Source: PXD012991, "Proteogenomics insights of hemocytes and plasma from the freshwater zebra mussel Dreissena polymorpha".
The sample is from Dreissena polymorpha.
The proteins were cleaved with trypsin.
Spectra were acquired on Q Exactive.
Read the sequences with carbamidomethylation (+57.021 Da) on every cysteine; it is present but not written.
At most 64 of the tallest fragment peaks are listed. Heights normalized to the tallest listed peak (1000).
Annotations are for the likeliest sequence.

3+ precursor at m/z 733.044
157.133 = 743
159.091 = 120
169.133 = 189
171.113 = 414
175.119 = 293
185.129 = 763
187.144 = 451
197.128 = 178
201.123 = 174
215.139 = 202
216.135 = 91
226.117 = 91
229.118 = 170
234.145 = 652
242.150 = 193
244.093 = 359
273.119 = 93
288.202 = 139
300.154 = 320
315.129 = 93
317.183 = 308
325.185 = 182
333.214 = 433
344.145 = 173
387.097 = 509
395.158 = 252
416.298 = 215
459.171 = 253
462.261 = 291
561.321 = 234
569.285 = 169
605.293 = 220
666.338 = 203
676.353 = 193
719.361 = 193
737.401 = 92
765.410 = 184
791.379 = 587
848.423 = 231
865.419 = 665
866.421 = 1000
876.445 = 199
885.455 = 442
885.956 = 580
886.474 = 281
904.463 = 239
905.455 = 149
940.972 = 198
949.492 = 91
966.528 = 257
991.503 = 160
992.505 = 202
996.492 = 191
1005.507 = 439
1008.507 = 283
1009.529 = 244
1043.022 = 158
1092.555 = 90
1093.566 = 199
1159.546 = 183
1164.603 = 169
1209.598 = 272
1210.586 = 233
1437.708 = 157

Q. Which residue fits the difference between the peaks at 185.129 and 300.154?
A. Measured gap 115.025 versus residue mass 115.027: a match to aspartate (D).

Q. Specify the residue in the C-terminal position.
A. That is lysine (K).

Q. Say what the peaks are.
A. y2 at 234.145 | y3 at 333.214 | y4 at 462.261 | y5 at 561.321 | y6 at 676.353 | y7 at 791.379 | y8 at 904.463 | y9 at 1005.507 | y15++ at 885.455 | y16++ at 949.492 | b2 at 185.129 | b3 at 300.154 | b8 at 996.492 | y2-H2O at 216.135 | y15-H2O++ at 876.445 | y16-NH3++ at 940.972 | a2 at 157.133 | internal ADQ at 315.129 | internal IDD at 344.145 | internal DDVE at 459.171 | internal PWRE at 569.285 | internal PWREP at 666.338 | internal PWREPV at 765.410 | immonium W at 159.091 | y15++ isotope at 885.956

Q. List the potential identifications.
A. LADQPWREPVTIDDVEVSK (99%)